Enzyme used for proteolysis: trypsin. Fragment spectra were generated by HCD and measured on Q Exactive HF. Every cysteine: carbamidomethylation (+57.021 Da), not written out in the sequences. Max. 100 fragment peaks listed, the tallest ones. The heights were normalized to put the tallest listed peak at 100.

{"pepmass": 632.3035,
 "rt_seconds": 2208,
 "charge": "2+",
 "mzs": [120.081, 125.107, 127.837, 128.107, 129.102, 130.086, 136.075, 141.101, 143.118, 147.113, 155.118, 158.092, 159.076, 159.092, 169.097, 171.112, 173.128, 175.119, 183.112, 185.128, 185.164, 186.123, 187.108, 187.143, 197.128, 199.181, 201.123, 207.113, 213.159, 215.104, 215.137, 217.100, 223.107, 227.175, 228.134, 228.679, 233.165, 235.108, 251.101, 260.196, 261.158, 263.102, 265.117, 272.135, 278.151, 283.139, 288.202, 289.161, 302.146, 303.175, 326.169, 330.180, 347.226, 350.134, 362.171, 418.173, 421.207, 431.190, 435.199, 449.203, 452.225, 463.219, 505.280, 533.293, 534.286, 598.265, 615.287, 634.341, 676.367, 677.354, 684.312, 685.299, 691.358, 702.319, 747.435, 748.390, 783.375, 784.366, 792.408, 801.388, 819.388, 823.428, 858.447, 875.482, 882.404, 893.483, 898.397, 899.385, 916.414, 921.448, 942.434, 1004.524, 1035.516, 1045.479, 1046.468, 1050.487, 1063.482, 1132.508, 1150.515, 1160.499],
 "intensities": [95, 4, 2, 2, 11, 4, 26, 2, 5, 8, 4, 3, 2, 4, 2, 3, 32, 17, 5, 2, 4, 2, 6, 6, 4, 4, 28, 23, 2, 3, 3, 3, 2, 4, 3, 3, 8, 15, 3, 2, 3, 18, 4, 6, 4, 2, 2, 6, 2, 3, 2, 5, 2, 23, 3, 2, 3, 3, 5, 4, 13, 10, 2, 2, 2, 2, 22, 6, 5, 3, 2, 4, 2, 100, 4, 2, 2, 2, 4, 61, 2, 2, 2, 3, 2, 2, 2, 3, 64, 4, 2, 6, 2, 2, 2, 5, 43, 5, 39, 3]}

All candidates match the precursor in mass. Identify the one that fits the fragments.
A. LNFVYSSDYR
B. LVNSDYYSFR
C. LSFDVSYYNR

C (LSFDVSYYNR). Totals of matched b and y ions: 3 for A, 4 for B and 11 for C.

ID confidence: 0.99
Fragment assignments: {"imm(F)": 120.081, "imm(Y)": 136.075, "y1-17": 158.092, "internal-VS-18": 169.097, "a2": 173.128, "y1": 175.119, "b2-18": 183.112, "internal-VS": 187.108, "b2": 201.123, "internal-SF-28": 207.113, "internal-DV": 215.104, "internal-SY-28": 223.107, "internal-SF": 235.108, "internal-SY": 251.101, "internal-FD": 263.102, "y2-17": 272.135, "y2": 289.161, "b3-18": 330.180, "internal-SFD": 350.134, "internal-FDV": 362.171, "y3-17": 435.199, "internal-SFDV": 449.203, "y3": 452.225, "b4": 463.219, "y4-17": 598.265, "y4": 615.287, "y5-18": 684.312, "y5-17": 685.299, "y5": 702.319, "y6-18": 783.375, "y6-17": 784.366, "y6": 801.388, "y7-18": 898.397, "y7-17": 899.385, "y7": 916.414, "y8-18": 1045.479, "y8": 1063.482, "y9-18": 1132.508, "y9": 1150.515}